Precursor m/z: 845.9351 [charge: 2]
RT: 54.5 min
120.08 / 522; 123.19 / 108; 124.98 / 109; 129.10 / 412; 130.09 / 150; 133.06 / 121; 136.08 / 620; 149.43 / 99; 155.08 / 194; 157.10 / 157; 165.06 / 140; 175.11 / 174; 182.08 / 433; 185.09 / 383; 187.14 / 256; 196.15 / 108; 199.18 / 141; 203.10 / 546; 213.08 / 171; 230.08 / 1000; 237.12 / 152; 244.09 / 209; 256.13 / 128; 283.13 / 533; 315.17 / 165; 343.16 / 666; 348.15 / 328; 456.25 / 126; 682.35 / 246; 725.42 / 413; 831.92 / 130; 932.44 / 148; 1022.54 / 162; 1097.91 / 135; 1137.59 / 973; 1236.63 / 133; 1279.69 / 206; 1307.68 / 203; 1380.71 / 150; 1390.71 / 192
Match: DNLILRPAEDVATTY
Confidence: 99%
PTMs: none
Calculated monoisotopic mass: 1689.8574 Da
Mass error: -1.0 ppm
Matched intensity: 59%
Cleavages seen: 9 of 14
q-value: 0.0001
Measured neutral mass: 1689.856 Da
Specificity: one end was not made by the enzyme
Peaks accounted for: 136.08 Y immonium, 175.11 internal-TT-CO, 182.08 y1, 185.09 internal-TT-H2O, 203.10 internal-TT, 230.08 b2, 283.13 y2, 315.17 a3, 343.16 b3, 456.25 b4, 725.42 b6, 1022.54 b9, 1137.59 b10, 1307.68 b12, 1390.71 b13-H2O

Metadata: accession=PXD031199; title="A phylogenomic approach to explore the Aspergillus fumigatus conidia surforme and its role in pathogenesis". Sample details: material: conidial surface peptides (trypsin shaving); medium: potato dextrose agar. The proteins underwent trypsin digestion. Note that the instrument was Q Exactive HF.